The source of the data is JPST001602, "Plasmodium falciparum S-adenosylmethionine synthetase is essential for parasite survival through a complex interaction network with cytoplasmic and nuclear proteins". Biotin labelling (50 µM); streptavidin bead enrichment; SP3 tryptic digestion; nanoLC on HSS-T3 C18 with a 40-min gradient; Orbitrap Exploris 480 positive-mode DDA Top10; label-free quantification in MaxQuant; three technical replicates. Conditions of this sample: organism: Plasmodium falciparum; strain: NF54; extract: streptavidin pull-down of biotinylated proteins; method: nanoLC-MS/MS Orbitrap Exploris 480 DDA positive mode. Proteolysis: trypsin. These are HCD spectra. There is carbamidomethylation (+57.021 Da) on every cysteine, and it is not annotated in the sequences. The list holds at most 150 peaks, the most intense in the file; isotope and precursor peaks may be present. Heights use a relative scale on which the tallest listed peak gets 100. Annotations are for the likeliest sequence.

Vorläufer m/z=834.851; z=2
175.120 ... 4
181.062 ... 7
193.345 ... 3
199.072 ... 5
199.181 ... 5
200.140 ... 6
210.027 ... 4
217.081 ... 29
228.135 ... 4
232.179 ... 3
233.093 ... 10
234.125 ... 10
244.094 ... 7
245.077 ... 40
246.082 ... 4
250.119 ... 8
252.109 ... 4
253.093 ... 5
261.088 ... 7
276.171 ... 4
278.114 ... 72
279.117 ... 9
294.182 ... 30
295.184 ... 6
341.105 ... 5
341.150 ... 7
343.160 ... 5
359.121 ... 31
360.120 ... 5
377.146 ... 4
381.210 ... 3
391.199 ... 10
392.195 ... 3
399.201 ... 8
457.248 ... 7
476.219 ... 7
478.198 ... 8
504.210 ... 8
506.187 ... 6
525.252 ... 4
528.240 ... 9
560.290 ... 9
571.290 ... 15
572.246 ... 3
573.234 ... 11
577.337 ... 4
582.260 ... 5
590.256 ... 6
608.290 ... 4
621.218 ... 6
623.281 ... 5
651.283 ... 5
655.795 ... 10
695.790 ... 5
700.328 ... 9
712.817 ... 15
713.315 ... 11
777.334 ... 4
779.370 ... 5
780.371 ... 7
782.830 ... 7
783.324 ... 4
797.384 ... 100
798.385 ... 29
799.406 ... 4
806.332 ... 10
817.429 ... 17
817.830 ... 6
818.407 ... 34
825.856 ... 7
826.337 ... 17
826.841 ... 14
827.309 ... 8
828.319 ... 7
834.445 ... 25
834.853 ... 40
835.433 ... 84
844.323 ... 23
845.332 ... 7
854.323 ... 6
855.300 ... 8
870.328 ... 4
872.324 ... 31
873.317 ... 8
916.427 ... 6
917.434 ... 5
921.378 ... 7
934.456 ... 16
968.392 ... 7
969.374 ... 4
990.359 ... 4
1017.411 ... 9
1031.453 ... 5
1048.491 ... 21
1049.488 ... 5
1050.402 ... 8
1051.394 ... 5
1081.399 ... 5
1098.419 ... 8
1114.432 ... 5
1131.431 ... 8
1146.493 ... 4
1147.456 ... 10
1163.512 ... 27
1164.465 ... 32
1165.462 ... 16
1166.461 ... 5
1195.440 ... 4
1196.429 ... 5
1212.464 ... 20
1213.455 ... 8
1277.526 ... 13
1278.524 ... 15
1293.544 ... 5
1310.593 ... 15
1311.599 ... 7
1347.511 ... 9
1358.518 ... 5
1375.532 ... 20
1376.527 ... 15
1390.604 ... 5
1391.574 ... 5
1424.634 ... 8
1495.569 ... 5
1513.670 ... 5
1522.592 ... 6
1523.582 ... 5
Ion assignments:
- 294.182: y_2 +FK
- 457.248: y_3 +Y
- 571.290: y_4 +N
- 700.328: y_5 +E
- 797.384: y_6 +P
- 399.201: y_6^2+
- 934.456: y_7 +H
- 1048.491: y_8 +N
- 1163.512: y_9 +D
- 582.260: y_9^2+
- 1310.593: y_10 +F
- 655.795: y_10^2+
- 1424.634: y_11 +N
- 712.817: y_11^2+
- 777.334: y_12^2+ +E
- 245.077: b_2 +DE
- 359.121: b_3 +N
- 506.187: b_4 +F
- 621.218: b_5 +D
- 872.324: b_7 +NH
- 969.374: b_8 +P
- 1098.419: b_9 +E
- 1212.464: b_10 +N
- 1375.532: b_11 +Y
- 1522.592: b_12 +F
- 276.171: y_2-H2O
- 779.370: y_6-H2O
- 780.371: y_6-NH3
- 916.427: y_7-H2O
- 1031.453: y_8-NH3
- 1146.493: y_9-NH3
- 1293.544: y_10-NH3
- 341.105: b_3-H2O
- 854.323: b_7-H2O
- 855.300: b_7-NH3
- 1081.399: b_9-NH3
- 1195.440: b_10-NH3
- 1358.518: b_11-NH3
- 217.081: a_2
- 478.198: a_4
- 844.323: a_7
- 825.856: prec-H2O^2+
- 826.337: prec-NH3^2+
- 834.853: prec^2+
- 244.094: internal EN
- 250.119: internal NY-CO
- 252.109: internal NH
- 278.114: internal NY
- 341.150: internal PEN
- 377.146: internal NFD
- 504.210: internal PENY
- 651.283: internal PENYF
- 246.082: b_2 isotope
- 279.117: internal NY isotope
- 295.184: y_2 isotope
- 713.315: y_11^2+ isotope
- 798.385: y_6 isotope
- 826.841: prec-NH3^2+ isotope
- 845.332: a_7 isotope
- 917.434: y_7-H2O isotope
- 1049.488: y_8 isotope
- 1311.599: y_10 isotope
- 1376.527: b_11 isotope
Assignment: DENFDNHPENYFK (confidence 99%)
Molecular formula: C74H97N19O26; Calculated mass: 1667.6852 Da; Backbone bonds with an ion: 12 of 12; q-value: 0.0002; Order taken from the database: none